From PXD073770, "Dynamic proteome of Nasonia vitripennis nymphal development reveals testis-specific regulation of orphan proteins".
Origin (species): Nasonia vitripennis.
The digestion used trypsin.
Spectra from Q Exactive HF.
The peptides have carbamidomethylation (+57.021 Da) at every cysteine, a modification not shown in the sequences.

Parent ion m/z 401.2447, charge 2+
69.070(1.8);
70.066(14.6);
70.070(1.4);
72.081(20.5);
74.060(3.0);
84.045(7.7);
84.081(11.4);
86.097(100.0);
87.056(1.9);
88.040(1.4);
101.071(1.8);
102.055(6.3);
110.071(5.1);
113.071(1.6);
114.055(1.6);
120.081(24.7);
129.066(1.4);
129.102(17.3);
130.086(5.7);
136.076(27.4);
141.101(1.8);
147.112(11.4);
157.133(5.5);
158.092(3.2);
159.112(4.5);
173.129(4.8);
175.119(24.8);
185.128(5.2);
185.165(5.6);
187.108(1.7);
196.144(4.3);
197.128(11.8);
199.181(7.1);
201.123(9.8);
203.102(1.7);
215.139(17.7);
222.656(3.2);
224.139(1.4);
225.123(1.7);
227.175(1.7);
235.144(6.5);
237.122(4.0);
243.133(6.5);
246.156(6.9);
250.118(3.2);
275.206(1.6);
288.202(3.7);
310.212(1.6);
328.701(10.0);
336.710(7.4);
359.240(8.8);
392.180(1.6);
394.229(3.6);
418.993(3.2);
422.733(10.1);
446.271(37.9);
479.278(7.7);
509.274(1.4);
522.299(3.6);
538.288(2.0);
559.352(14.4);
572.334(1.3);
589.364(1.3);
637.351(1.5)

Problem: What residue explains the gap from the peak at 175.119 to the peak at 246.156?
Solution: The interval measures 71.037 and matches alanine (A), residue mass 71.037.

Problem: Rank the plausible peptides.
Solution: ELISIAR
Certainty: 98%

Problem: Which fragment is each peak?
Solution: 84.045 imm. E-18, 86.097 imm. L/I, 102.055 a1, 157.133 internal IA-28, 158.092 y1-17, 173.129 internal IS-28, 175.119 y1, 185.128 internal IA, 199.181 internal LI-28, 201.123 internal IS, 215.139 a2, 225.123 b2-18, 227.175 internal LI, 243.133 b2, 246.156 y2, 359.240 y3, 446.271 y4, 559.352 y5